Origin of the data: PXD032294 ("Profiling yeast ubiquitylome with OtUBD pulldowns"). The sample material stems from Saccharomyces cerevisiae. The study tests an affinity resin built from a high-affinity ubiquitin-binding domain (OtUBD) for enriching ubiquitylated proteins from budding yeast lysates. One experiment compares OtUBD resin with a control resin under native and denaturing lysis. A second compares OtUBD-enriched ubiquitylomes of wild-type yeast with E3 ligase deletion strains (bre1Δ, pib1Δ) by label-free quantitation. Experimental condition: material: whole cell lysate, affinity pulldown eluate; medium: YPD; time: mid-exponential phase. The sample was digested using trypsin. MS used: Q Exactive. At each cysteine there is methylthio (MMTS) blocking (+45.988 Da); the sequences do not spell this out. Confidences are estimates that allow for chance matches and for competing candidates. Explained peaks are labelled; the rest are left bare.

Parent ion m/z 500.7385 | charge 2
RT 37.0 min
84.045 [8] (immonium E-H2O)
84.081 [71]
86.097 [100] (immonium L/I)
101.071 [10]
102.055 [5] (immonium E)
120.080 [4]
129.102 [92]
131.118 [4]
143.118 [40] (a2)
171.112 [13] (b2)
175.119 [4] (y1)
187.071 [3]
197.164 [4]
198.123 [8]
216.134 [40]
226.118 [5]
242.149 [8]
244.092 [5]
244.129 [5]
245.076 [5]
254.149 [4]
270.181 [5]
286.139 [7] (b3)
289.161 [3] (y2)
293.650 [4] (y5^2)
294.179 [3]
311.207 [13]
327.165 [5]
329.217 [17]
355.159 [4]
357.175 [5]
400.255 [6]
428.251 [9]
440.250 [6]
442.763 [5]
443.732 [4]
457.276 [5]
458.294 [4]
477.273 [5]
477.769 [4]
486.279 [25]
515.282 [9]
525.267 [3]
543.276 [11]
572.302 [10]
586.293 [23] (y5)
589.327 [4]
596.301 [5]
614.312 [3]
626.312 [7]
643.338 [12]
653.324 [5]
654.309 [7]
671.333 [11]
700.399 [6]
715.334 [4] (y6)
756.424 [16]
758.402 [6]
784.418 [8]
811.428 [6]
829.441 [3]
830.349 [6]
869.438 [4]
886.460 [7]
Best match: GLDEPAENR
Match confidence: very high, 99%
PTMs: none | Chemical formula: C40H65N13O17 | Bonds covered: 5 of 8 | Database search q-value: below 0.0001 | Protein match: Protein CCC1 (CCC1, P47818) | Position in protein: 223-231 | Species: Saccharomyces cerevisiae | Measured neutral mass: 999.462 Da